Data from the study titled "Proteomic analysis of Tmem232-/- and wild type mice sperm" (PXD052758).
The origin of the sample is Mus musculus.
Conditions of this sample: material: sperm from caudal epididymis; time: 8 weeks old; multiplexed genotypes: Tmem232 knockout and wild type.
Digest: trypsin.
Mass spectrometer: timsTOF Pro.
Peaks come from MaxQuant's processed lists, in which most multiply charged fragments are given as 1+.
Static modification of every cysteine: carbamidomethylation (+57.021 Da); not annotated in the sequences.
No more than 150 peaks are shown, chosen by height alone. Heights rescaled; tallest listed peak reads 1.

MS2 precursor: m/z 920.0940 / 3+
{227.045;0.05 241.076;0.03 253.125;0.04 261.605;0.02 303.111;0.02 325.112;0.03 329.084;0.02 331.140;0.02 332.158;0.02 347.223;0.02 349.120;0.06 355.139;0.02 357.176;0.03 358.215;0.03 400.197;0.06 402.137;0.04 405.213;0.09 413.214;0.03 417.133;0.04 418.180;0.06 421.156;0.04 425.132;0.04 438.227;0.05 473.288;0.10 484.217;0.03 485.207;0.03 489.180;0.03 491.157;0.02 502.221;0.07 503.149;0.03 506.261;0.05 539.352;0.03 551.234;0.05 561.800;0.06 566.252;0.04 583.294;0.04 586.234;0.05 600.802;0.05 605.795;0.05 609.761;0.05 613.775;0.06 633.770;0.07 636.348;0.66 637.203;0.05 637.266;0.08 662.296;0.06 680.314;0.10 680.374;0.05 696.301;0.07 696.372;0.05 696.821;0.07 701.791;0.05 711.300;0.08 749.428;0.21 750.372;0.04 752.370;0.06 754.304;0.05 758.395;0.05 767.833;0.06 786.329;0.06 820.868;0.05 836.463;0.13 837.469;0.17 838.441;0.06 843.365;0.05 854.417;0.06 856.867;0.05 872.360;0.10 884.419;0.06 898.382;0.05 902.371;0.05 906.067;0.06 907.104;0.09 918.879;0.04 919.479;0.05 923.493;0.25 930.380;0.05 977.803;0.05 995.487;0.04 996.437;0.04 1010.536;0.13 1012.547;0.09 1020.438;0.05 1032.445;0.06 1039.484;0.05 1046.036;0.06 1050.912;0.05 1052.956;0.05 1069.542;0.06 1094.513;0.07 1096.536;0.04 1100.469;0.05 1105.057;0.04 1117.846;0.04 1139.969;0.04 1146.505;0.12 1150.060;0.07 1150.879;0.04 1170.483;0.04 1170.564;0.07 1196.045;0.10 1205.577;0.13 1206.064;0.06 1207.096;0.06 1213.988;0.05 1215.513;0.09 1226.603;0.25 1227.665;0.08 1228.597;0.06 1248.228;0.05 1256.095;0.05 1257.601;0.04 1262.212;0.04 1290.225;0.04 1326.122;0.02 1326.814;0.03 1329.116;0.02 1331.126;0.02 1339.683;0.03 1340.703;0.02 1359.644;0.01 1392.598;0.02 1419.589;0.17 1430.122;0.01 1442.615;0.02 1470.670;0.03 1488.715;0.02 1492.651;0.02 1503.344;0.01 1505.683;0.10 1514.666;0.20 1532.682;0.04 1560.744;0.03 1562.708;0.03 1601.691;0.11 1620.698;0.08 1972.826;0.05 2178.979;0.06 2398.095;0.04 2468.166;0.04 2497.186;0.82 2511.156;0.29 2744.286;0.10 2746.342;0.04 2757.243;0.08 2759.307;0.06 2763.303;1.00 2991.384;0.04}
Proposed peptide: TCSASDIHIDN(+0.98)GFLSESSSIYALNR - confident, 98%
Chemical formula: C116H180N32O44S
Error: +1.8 ppm
Matched intensity: 35%
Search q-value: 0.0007
Source protein: Complement factor H (Cfh, P06909)
Precursor neutral mass: 2757.260 Da
Identified fragments: 2497.186 y23; 636.348 y5; 1226.603 y11; 923.493 y8; 749.428 y6; 1514.666 b14-18; 1419.589 b13; 1205.577 y22(2+); 1010.536 y9; 836.463 y7; 1601.691 b15-18; 872.360 b8; 473.288 y4; 405.213 GFLS internal; 1215.513 b11; 349.120 b3; 1100.469 b10; 1052.956 b20-18(2+); 701.791 b13-17(2+); 1170.483 b22-17(2+); 996.437 b19-18(2+); 1532.682 b14; 402.137 b4-18; 484.217 b9-18(2+); 1339.683 y12; 489.180 b5-18; 1329.116 y24(2+)